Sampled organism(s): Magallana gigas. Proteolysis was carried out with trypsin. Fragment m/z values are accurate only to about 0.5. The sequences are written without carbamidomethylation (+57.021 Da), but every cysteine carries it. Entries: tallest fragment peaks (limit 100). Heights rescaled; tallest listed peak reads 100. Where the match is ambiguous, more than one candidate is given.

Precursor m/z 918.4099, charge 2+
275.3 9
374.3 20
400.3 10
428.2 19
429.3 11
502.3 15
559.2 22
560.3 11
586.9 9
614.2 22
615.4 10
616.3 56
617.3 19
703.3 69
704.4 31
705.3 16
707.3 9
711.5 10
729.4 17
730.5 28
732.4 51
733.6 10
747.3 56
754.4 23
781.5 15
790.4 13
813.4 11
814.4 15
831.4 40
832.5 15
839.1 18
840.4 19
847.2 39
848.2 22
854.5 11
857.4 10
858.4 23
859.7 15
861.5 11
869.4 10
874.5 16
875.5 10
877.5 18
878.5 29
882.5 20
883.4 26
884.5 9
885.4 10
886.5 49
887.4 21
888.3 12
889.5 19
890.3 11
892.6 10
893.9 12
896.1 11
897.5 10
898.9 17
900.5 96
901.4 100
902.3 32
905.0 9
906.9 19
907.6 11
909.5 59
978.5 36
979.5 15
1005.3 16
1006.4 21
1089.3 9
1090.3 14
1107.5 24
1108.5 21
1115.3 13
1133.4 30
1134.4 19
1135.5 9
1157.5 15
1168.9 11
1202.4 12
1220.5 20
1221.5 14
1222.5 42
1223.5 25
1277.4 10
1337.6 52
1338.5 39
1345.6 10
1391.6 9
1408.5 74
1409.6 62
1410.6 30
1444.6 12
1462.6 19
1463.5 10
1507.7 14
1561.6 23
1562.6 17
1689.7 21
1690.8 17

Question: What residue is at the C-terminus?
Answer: K (lysine).

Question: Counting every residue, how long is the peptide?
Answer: The peptide is 18 residues long.

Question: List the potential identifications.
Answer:
#1 AAGEVADDEM(ox)QSGGQVQK (high)

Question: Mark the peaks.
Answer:
374.3 → y3
502.3 → y4
559.2 → y5
616.3 → y6
703.3 → y7
831.4 → y8
978.5 → y9
1107.5 → y10
1222.5 → y11
1337.6 → y12
1408.5 → y13
1507.7 → y14
754.4 → y14 2+
847.2 → y16 2+
428.2 → b5
614.2 → b7
729.4 → b8
858.4 → b9
1005.3 → b10
1133.4 → b11
1220.5 → b12
1277.4 → b13
1462.6 → b15
1561.6 → b16
1689.7 → b17
813.4 → y8-H2O
814.4 → y8-NH3
1391.6 → y13-NH3
1115.3 → b11-H2O
1202.4 → b12-H2O
1444.6 → b15-H2O
400.3 → a5
909.5 → parent-H2O 2+
615.4 → b7 isotope
617.3 → y6 isotope
704.4 → y7 isotope
832.5 → y8 isotope
979.5 → y9 isotope
1134.4 → b11 isotope
1221.5 → b12 isotope
1223.5 → y11 isotope
1338.5 → y12 isotope
1409.6 → y13 isotope
1463.5 → b15 isotope
1562.6 → b16 isotope
1690.8 → b17 isotope

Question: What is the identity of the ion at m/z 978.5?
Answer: The signal at m/z 978.5 corresponds to y9, namely the last 9 residues (MQSGGQVQK), charge 1+.

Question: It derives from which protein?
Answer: Coatomer subunit beta (A0A8W8JHC3), residues 536 to 553; number of other genes with the same peptide: 3.